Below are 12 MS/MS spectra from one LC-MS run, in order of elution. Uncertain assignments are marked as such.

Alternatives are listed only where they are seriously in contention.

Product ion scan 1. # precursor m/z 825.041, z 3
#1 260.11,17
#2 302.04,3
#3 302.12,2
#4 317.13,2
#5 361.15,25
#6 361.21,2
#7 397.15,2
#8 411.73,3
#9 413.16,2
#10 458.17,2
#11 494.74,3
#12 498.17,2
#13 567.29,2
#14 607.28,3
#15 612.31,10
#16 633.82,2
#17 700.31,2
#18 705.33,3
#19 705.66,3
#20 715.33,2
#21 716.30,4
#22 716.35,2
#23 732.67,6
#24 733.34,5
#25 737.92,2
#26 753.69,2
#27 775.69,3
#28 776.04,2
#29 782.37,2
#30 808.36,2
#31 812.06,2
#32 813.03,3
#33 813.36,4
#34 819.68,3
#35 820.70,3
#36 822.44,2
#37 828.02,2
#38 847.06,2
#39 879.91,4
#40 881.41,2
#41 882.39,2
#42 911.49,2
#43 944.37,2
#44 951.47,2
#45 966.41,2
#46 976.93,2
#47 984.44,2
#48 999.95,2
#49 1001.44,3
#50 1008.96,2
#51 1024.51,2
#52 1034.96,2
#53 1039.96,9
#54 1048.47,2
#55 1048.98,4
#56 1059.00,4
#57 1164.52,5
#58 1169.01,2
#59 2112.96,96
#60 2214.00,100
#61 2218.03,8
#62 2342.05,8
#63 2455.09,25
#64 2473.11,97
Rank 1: MQTPQENASGYDQNSPINHVDK
ID confidence: good, 90%
Alternatives: nothing close
Monoisotopic mass: 2472.0976 Da
Precursor neutral mass: 2472.101 Da
Peptide ends: one end was not made by the enzyme
Residues whose order the peaks leave open: P4-E6, N7-G10, D12-S15, P16-I17, N18-H19, V20-K22
Fragment annotation:
361.21 → y3
612.31 → y5
822.44 → y7
411.73 → y7++
633.82 → y11++
715.33 → y12++
879.91 → y16++
2112.96 → y19
2214.00 → y20
2342.05 → y21
260.11 → b2
361.15 → b3
567.29 → y10-H2O++
999.95 → y18-NH3++
1048.47 → y19-NH3++
882.39 → b8-H2O
2473.11 → parent
1048.98 → y19-NH3++ isotope

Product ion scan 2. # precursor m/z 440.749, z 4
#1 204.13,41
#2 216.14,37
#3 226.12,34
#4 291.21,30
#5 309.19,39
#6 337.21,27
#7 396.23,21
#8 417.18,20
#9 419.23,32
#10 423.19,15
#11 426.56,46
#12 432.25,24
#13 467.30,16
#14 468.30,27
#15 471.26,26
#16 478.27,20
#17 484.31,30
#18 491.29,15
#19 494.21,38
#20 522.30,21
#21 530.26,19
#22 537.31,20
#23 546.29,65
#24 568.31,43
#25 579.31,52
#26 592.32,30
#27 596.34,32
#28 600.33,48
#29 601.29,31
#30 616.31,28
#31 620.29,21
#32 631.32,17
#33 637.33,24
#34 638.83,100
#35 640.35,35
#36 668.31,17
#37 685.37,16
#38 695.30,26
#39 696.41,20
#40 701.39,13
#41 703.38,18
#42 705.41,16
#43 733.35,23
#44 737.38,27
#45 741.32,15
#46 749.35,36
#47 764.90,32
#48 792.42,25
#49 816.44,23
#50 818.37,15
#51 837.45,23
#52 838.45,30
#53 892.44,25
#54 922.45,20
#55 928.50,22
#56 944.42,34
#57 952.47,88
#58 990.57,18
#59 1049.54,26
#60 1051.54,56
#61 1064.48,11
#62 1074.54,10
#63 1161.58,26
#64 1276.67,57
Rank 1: IEIKPQVDKYNIN(+0.98)GK
ID confidence: speculative, 25%
Alternatives: nothing close
Precursor neutral mass: 1758.967 Da
Fragment annotation:
432.25 → y4
546.29 → y5
837.45 → y7
419.23 → y7++
952.47 → y8
1051.54 → y9
1276.67 → y11
638.83 → y11++
484.31 → b4
1161.58 → y10-H2O
467.30 → b4-NH3
568.31 → int(PQVDK)

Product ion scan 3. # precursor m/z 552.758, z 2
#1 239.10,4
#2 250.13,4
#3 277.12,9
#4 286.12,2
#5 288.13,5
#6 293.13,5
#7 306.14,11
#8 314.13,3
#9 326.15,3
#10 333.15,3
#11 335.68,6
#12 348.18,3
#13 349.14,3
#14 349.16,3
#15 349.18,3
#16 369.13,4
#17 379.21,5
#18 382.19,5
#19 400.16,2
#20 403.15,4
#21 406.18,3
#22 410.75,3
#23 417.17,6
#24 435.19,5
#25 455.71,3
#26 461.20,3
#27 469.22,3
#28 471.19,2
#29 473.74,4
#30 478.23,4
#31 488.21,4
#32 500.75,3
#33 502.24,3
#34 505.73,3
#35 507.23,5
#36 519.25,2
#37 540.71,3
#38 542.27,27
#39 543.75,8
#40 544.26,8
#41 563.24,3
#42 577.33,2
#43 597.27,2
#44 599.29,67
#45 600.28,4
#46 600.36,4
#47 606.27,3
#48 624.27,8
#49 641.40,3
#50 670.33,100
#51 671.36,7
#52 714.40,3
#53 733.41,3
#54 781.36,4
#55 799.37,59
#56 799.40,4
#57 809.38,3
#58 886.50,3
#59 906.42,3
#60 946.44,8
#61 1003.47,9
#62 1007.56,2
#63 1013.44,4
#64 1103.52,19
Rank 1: TGFEAGYGFR
ID confidence: firm, 99%
Alternatives: nothing close
Monoisotopic mass: 1103.5036 Da
Precursor neutral mass: 1103.501 Da
Peptide ends: one end was not made by the enzyme
Residues whose order the peaks leave open: G8-R10
Fragment annotation:
379.21 → y3
542.27 → y4
599.29 → y5
670.33 → y6
799.37 → y7
946.44 → y8
1003.47 → y9
502.24 → y9++
306.14 → b3
435.19 → b4
563.24 → b6
781.36 → y7-H2O
417.17 → b4-H2O
488.21 → b5-H2O
543.75 → parent-H2O++
277.12 → int(FE)

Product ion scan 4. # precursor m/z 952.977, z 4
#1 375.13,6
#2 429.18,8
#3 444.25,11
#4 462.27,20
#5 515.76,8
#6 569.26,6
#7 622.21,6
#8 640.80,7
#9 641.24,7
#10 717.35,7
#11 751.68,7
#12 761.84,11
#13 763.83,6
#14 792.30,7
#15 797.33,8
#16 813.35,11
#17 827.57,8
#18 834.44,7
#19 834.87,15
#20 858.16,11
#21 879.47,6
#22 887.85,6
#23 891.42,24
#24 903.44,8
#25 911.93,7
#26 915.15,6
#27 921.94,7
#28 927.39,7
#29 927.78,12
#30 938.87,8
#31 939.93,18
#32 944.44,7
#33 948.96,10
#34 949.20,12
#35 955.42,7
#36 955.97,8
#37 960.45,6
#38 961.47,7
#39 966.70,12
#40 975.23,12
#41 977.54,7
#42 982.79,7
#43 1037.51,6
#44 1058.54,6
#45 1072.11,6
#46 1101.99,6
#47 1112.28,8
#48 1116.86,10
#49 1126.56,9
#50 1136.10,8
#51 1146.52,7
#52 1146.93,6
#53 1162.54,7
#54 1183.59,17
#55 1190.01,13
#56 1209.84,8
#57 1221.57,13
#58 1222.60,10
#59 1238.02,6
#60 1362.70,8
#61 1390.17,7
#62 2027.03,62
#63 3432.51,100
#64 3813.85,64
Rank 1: MENTYGNKQPFTEQLPSSNRVPMKPQEVDAPFK selected as M+1
ID confidence: tentative, 60%
Alternatives: nothing close
Precursor neutral mass: 3807.879 Da (M+1 peak)
Fragment annotation:
462.27 → y4
515.76 → y9++
2027.03 → y18
375.13 → b3
834.87 → b14++
891.42 → b15++
939.93 → b16++
1362.70 → y24-H2O++
622.21 → b5-NH3
792.30 → b7-H2O
761.84 → b13-H2O++

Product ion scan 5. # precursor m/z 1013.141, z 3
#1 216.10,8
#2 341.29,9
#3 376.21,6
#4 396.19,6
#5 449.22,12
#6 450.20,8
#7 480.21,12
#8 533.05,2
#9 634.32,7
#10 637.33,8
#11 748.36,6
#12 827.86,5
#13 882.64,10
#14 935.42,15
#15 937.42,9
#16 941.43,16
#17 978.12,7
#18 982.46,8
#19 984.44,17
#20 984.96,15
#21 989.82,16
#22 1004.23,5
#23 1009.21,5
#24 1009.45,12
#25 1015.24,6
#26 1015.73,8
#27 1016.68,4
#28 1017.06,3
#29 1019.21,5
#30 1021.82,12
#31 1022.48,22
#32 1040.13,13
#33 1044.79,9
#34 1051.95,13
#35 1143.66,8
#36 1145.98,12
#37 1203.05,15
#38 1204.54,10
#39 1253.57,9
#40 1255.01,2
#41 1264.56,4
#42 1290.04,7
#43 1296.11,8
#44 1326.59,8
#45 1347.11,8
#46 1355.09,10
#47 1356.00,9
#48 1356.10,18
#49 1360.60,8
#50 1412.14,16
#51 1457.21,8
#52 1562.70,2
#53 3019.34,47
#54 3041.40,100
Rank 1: SQIGFTNSFSTGRPYN(+0.98)DPNQTQFMNGK
ID confidence: tentative, 60%
Alternatives: SQIGFTNSFSTGRPYNDPNQTQFMN(+0.98)GK - speculative, 10%
Precursor neutral mass: 3036.401 Da
Fragment annotation for the first candidate:
449.22 → y4
827.86 → y14++
984.96 → y17++
1326.59 → y23++
1355.09 → y24++
941.43 → y25+++
216.10 → b2
634.32 → b6
748.36 → b7
982.46 → b9
937.42 → b17++
1360.60 → b24++
935.42 → y8-H2O

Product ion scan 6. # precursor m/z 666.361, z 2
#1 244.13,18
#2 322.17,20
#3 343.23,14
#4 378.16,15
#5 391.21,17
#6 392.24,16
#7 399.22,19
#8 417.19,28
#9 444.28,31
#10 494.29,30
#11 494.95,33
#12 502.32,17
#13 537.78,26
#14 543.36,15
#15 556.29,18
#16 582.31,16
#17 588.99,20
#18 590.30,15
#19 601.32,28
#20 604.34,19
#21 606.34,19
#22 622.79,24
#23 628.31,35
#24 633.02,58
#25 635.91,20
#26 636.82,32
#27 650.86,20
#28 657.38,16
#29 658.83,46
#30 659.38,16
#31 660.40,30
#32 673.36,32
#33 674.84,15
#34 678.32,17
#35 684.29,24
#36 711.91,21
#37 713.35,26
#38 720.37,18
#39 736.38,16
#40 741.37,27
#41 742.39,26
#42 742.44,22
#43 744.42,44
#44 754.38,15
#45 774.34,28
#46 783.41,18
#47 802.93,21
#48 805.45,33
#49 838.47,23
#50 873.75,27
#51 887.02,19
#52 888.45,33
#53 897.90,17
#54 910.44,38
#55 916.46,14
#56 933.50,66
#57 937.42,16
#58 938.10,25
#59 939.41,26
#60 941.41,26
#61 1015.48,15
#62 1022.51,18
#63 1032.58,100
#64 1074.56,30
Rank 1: GIEVQFN(+0.98)VTPVK
ID confidence: good, 90%
Alternatives: GIEVQ(+0.98)FNVTPVK - speculative, 5%
Monoisotopic mass: 1330.7133 Da
Organism: Flavobacterium johnsoniae
Precursor neutral mass: 1330.707 Da
Residues whose order the peaks leave open: G1-E3, F6-N7, T9-K12
Fragment annotation for the first candidate:
444.28 → y4
543.36 → y5
805.45 → y7
933.50 → y8
1032.58 → y9
399.22 → b4
888.45 → b8

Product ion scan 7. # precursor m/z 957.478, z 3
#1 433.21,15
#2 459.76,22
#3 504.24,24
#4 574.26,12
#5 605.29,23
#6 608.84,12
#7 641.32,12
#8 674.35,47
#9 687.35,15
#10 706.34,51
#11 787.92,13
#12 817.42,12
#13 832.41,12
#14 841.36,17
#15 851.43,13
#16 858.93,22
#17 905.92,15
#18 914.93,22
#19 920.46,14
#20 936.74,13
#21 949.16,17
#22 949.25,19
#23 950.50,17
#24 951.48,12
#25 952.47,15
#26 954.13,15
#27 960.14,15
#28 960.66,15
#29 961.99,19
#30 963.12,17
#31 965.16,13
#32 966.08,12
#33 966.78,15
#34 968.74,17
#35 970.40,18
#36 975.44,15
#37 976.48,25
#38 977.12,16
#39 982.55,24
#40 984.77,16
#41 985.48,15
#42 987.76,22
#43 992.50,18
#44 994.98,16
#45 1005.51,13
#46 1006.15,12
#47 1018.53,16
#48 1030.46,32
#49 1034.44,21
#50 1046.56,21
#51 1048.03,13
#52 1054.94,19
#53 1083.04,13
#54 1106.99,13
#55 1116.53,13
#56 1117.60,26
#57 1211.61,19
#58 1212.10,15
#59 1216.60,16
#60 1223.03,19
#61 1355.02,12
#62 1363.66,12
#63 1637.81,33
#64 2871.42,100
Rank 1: KFNLSN(+0.98)EIVANGGLNGSYATITTADGNK
ID confidence: tentative, 50%
Alternatives: KFN(+0.98)LSNEIVANGGLNGSYATITTADGNK - speculative, 30%
Precursor neutral mass: 2869.412 Da
Fragment annotation for the first candidate:
504.24 → y5
605.29 → y6
706.34 → y7
920.46 → y9
1046.56 → b9
1117.60 → b10
858.93 → b17++
1083.04 → b21++
687.35 → b6-H2O
951.48 → parent-H2O+++

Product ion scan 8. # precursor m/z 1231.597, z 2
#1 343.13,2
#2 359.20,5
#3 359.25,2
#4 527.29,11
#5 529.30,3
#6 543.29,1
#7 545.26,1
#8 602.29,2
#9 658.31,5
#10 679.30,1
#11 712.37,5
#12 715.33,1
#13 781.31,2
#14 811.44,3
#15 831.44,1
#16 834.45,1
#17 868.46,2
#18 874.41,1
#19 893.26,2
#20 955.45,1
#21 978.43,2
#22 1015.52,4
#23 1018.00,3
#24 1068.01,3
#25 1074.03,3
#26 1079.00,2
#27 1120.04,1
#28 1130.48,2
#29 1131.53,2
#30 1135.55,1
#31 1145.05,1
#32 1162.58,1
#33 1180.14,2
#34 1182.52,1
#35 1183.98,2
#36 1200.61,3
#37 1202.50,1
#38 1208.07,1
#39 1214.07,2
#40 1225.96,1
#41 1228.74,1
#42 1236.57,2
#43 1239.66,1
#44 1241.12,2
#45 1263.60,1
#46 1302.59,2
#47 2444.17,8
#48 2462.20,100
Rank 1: VTEVNN(+0.98)GTGFIEGGAFGVGQPAPSR
ID confidence: fair, 75%
Alternatives: VTEVN(+0.98)NGTGFIEGGAFGVGQPAPSR - speculative, 10%
Precursor neutral mass: 2461.179 Da
Fragment annotation for the first candidate:
359.20 → y3
527.29 → y5
712.37 → y7
811.44 → y8
868.46 → y9
1015.52 → y10
1200.61 → y13
1131.53 → y23++
543.29 → b5
658.31 → b6
715.33 → b7
1302.59 → b13-NH3

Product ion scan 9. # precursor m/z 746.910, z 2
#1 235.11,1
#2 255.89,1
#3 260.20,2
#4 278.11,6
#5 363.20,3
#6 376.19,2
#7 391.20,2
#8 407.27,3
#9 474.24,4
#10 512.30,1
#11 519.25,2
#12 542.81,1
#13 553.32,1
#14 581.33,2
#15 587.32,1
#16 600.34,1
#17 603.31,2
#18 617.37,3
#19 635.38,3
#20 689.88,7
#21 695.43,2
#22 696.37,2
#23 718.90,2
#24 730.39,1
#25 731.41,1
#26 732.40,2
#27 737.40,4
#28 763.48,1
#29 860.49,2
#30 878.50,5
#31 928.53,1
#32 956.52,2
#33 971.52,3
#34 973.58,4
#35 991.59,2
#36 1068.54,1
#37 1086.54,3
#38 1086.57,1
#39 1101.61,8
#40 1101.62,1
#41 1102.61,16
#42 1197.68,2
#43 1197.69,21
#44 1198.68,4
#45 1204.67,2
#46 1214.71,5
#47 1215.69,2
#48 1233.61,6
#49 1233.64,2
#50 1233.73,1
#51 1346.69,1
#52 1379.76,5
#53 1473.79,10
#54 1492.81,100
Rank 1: GGYLQ(-17.03)IDKLDFIK
ID confidence: fair, 75%
Alternatives: nothing close
Precursor neutral mass: 1491.805 Da
Fragment annotation:
260.20 → y2
407.27 → y3
635.38 → y5
763.48 → y6
878.50 → y7
991.59 → y8
1102.61 → y9
1215.69 → y10
689.88 → y11++
278.11 → b3
391.20 → b4
971.52 → b9
1086.54 → b10
1233.61 → b11
1346.69 → b12
617.37 → y5-H2O
860.49 → y7-H2O
973.58 → y8-H2O
1197.68 → y10-H2O
1198.68 → y10-NH3
1068.54 → b10-H2O
363.20 → a4
1492.81 → parent
376.19 → int(LDF)

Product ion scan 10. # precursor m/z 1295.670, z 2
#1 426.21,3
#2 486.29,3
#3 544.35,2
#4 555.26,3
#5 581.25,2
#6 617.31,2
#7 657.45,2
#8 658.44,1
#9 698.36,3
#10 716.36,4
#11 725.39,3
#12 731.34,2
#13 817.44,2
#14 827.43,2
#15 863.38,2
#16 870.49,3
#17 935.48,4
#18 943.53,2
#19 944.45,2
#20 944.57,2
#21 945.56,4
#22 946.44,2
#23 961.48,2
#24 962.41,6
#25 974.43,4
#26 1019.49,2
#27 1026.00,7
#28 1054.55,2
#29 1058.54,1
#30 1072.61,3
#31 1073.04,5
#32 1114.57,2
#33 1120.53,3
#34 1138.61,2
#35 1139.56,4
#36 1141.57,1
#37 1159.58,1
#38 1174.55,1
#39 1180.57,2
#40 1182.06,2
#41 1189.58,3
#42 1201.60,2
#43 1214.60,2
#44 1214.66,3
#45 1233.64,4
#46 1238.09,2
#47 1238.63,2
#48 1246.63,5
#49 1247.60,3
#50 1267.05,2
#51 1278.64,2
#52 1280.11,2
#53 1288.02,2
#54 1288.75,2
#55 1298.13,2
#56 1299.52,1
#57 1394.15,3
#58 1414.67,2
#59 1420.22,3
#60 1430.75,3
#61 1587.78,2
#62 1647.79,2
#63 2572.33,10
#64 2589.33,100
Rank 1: ATTNDIVETTISNASGANTALLNLGK selected as M+1
ID confidence: speculative, 35%
Alternatives: ATTNDIVETTISNASGAN(+0.98)TALLNLGK - speculative, 10%
Precursor neutral mass: 2589.325 Da (M+1 peak)
Fragment annotation for the first candidate:
544.35 → y5
1430.75 → y15
1159.58 → b11
1246.63 → b12
1141.57 → b11-H2O
1414.67 → b14-NH3
2589.33 → parent

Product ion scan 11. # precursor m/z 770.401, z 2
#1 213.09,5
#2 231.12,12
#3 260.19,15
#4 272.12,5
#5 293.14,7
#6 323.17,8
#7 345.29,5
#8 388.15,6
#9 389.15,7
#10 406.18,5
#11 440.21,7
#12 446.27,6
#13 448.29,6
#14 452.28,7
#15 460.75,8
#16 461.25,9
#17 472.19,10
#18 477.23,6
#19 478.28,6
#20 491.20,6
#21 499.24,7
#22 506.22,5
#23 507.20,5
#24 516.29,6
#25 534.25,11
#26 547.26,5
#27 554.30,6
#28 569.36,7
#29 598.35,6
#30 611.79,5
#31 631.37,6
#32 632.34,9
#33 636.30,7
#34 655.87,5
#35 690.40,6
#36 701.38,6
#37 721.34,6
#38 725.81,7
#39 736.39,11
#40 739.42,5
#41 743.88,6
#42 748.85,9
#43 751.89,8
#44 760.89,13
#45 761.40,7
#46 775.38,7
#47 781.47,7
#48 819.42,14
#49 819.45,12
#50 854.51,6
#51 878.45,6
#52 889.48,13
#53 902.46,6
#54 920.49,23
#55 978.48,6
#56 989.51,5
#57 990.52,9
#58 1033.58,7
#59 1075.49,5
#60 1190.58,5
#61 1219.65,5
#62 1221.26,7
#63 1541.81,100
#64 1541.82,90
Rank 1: QEFTLTEMLWLK selected as M+1
ID confidence: firm, 99%
Alternatives: nothing close
Monoisotopic mass: 1537.7851 Da
Organism: Flavobacterium johnsoniae
Precursor neutral mass: 1538.787 Da (M+1 peak)
Residues whose order the peaks leave open: Q1-T4, M8-L9, L11-K12
Fragment annotation:
260.19 → y2
446.27 → y3
690.40 → y5
819.45 → y6
920.49 → y7
460.75 → y7++
1033.58 → y8
506.22 → b4
902.46 → y7-H2O
632.34 → y10-H2O++
388.15 → b3-NH3
760.89 → parent-H2O++
761.40 → parent-NH3++
461.25 → y7++ isotope

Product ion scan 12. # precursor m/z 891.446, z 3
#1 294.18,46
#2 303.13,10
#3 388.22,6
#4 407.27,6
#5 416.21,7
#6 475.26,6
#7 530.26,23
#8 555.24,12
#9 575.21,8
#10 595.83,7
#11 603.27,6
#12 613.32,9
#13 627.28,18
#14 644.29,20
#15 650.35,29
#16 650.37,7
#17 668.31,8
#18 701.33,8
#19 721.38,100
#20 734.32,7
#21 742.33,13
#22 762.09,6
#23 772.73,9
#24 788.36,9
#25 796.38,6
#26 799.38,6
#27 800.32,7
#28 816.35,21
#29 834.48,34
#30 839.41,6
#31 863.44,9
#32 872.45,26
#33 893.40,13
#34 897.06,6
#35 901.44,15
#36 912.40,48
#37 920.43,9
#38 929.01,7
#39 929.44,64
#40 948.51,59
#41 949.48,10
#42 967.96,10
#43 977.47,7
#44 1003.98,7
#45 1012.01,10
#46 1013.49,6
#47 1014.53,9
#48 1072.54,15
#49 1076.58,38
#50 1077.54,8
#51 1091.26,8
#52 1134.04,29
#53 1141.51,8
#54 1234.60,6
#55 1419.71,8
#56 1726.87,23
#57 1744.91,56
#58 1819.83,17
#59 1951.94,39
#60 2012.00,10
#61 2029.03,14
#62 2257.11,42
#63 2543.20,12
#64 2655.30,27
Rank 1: STNINNN(+0.98)GLPNIDDLQNLANELFK
ID confidence: good, 95%
Alternatives: nothing close
Monoisotopic mass: 2671.3089 Da
Organism: Flavobacterium johnsoniae
Precursor neutral mass: 2671.316 Da
Residues whose order the peaks leave open: S1-N3, N7-G8, P10-I12, D13-L15, N20-E21, F23-K24
Fragment annotation:
294.18 → y2
407.27 → y3
650.35 → y5
721.38 → y6
834.48 → y7
948.51 → y8
1076.58 → y9
1419.71 → y12
872.45 → y15++
2029.03 → y18
2257.11 → y20
303.13 → b3
416.21 → b4
530.26 → b5
644.29 → b6
816.35 → b8
929.44 → b9
1951.94 → b18
1726.87 → y15-NH3
863.44 → y15-H2O++
2012.00 → y18-NH3
627.28 → b6-NH3
912.40 → b9-NH3
901.44 → a9
555.24 → int(PNIDD)

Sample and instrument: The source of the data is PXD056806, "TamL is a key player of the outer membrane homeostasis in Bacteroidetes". The sample under study is from Flavobacterium johnsoniae. Outer membrane or OMV proteins digested by FASP with trypsin; nanoLC (C18 Aurora 25 cm, 60 min gradient) on timsTOF Pro with DDA-PASEF. Sample details: medium: CYE medium. Proteolytic enzyme: trypsin. The instrument in this experiment was timsTOF Pro.